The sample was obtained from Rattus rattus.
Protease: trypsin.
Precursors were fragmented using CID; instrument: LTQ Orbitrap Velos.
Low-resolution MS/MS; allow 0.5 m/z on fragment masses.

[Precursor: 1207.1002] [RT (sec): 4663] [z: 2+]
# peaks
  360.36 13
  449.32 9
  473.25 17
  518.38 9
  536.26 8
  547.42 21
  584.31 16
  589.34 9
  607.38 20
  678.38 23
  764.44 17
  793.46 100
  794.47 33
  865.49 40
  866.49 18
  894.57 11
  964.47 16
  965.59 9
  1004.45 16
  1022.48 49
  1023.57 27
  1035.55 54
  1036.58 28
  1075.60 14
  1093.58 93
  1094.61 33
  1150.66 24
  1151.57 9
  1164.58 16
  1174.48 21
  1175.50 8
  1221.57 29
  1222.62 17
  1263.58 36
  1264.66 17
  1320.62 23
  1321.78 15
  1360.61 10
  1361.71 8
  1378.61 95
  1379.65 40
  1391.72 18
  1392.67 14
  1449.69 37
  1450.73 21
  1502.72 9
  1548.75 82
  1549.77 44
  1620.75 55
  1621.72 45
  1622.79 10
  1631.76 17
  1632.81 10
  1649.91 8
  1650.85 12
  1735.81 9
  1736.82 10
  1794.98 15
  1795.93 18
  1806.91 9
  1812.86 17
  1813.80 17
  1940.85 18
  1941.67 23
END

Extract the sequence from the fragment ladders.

Precursor m/z 1207.1002, charge 2+, neutral mass 2412.186 Da.

y series, read from the C-terminus, beginning at water plus a proton (19.018):
y ion 473.25: +454.23 = a gap of unknown composition
y ion 764.44: +291.19 = a mass that would fit C(+57.02) + M, or Q + Y
y ion 865.49: +101.05 = T
y ion 964.47: +98.98 = V
y ion 1035.55: +71.08 = A
y ion 1150.66: +115.11 = D
y ion 1221.57: +70.91 = A
y ion 1320.62: +99.05 = V
y ion 1391.72: +71.10 = A
y ion 1620.75: +229.03 = a mass that would fit D + N, or Q + T
y ion 1735.81: +115.06 = D
y ion 1806.91: +71.10 = A
How far from the last y ion to MH+? 606.28 = a gap of unknown composition

Reading from the N-terminal end, the b series starts at a proton (1.007):
b2 449.32: +448.31 = a mass that would fit G + S, after taking off the terminal +304.21
b3 536.26: +86.94 = S
b4 607.38: +71.12 = A
b5 678.38: +71.00 = A
b6 793.46: +115.08 = D
b7 894.57: +101.11 = T
b8 1022.48: +127.91 = Q
b9 1093.58: +71.10 = A
b11 1263.58: +170.00 = a mass that would fit A + V, or G + L/I
b12 1378.61: +115.03 = D
b13 1449.69: +71.08 = A
b14 1548.75: +99.06 = V
b15 1649.91: +101.16 = T
b16 1812.86: +162.95 = Y
b17 1940.85: +127.99 = Q
From the final b ion to the full peptide (MH+, water subtracted): 454.33 = a gap of unknown composition

What the steps support is [448.31 Da]SAADTQAVADAVTYQ[454.23 Da]; they leave the rest open.

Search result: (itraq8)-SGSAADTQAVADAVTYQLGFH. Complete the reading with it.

448.31: (itraq8)-SG, 448.259 by calculation
454.23: LGFH, 454.233 by calculation
Peptide mass: 2412.186 Da (calculated).

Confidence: 0.99
Interpreted peaks:
- b6, 793.46
- b12, 1378.61
- b9, 1093.58
- b14, 1548.75
- y15, 1620.75
- y9, 1035.55
- b8, 1022.48
- y15 13C, 1621.72
- b14 13C, 1549.77
- y7, 865.49
- b12 13C, 1379.65
- b13, 1449.69
- b11, 1263.58
- b9 13C, 1094.61
- b6 13C, 794.47
- y11, 1221.57
- y9 13C, 1036.58
- b8 13C, 1023.57
- y10, 1150.66
- b5, 678.38
- y12, 1320.62
- b17 13C, 1941.67
- b13 13C, 1450.73
- b4, 607.38
- y13, 1391.72
- b17, 1940.85
- y7 13C, 866.49
- b16, 1812.86
- y4, 473.25
- y11 13C, 1222.62
- y6, 764.44
- b11 13C, 1264.66
- b16 13C, 1813.80
- b15-18, 1631.76
- y5-17, 584.31
- y8, 964.47
- a10, 1164.58
- b8-18, 1004.45
- y12 13C, 1321.78
- y13 13C, 1392.67
- b9-18, 1075.60
- b7, 894.57
- y16 13C, 1736.82
- b12-18, 1360.61
- b3-18, 518.38
- y16, 1735.81
- y10 13C, 1151.57
- y17, 1806.91
- b2, 449.32
- b4-18, 589.34
- y14-17, 1502.72
- y8 13C, 965.59
- b15, 1649.91
- b12-18 13C, 1361.71
- b3, 536.26